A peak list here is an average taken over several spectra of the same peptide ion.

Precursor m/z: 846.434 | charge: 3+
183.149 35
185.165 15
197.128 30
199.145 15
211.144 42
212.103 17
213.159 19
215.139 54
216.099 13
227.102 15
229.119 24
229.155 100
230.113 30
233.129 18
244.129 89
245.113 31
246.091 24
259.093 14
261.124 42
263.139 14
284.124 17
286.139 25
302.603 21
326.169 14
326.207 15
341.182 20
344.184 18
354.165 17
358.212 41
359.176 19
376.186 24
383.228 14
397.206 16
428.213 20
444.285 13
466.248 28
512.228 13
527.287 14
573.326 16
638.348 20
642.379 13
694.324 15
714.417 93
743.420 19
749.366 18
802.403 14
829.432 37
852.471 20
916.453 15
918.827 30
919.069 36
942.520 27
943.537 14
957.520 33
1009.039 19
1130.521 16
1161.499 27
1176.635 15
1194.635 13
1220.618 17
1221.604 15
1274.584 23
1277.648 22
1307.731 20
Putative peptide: YDSLRNPLTSLGDYLDPELISR - 0.90
Chemical formula: C112H177N29O38
Species: Escherichia coli
Order not fixed by the main ion series: Y1-N6, P7-L11, D13-Y14, P17-R22
Peak assignments: 358.212 is y3-NH3; 714.417 is y6; 749.366 is b6; 829.432 is y7; 942.520 is y8; 943.537 is y8 iso1; 1130.521 is b10-NH3; 1220.618 is y10; 1221.604 is y10 iso1; 1277.648 is y11

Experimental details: The sample material stems from Escherichia coli. For these spectra the fragmentation method was HCD.